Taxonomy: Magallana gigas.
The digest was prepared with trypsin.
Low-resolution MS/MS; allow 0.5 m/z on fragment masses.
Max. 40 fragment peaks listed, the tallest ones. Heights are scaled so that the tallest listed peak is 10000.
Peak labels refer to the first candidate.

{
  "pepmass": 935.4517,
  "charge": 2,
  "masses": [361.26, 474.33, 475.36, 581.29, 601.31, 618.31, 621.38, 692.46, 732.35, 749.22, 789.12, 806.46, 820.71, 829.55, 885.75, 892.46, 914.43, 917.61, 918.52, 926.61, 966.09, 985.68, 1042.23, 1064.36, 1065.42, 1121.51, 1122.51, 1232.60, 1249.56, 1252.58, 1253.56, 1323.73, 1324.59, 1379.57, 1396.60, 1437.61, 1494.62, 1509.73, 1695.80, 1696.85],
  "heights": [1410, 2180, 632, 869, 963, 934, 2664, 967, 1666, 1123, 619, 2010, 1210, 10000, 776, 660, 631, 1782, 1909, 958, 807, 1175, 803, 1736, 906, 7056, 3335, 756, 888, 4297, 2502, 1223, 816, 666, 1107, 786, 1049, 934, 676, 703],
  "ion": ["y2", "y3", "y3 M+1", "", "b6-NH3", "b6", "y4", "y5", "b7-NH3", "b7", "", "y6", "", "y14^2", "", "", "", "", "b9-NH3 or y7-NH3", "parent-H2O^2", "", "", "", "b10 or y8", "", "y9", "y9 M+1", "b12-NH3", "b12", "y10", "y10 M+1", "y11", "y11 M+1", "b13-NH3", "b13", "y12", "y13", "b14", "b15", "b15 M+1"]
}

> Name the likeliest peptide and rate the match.
IVYGNAMGEENAFLWR
Conf.: 99%

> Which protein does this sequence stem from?
Phosphate carrier protein, mitochondrial (CGI_10012871, K1QYT5), residues 287 to 302; it is shared, with other genes numbering 1.

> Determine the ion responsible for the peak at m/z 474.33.
m/z 474.33 is due to y3, that is, the last 3 residues (LWR), charge 1+.

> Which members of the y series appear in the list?
y2, y3, y4, y5, y6, y9, y10, y11, y12, y13 and y14.

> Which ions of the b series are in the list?
b6, b7, b12, b13, b14 and b15.